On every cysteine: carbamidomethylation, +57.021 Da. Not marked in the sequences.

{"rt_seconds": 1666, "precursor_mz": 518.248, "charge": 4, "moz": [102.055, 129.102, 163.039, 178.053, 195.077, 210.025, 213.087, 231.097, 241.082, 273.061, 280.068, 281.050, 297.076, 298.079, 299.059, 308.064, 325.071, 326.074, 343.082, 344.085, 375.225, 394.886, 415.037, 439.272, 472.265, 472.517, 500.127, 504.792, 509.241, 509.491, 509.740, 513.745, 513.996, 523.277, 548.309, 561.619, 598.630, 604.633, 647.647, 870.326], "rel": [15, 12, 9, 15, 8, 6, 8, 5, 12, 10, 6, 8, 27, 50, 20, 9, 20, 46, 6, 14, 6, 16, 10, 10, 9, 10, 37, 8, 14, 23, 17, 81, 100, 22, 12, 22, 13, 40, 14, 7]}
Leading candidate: EEEDNRDSSMKLSFRAR, 0.99
Modifications: none
Elemental formula: C83H136N28O32S
Explained intensity: 47%
Cleavages seen: 9 of 16
Taxon: Homo sapiens
Neutral mass: 2068.963 Da
Peak annotations: 102.06 [a1] | 231.10 [a2] | 241.08 [b2-H2O] | 375.23 [y6^2+] | 394.89 [y10^3+] | 439.27 [y7^2+] | 504.79 [y8^2+] | 513.75 [precursor-H2O^4+] | 514.00 [precursor-NH3^4+] | 523.28 [y13^3+] | 548.31 [y9^2+] | 561.62 [y14^3+] | 604.63 [y15^3+] | 647.65 [y16^3+] | 870.33 [b7-H2O]

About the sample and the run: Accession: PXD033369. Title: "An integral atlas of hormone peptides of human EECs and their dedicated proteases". The sample was obtained from Homo sapiens. Experimental condition: genotype: CPE knockout. Which protease was used? None; the peptides were measured undigested. Instrument: Orbitrap Exploris 480.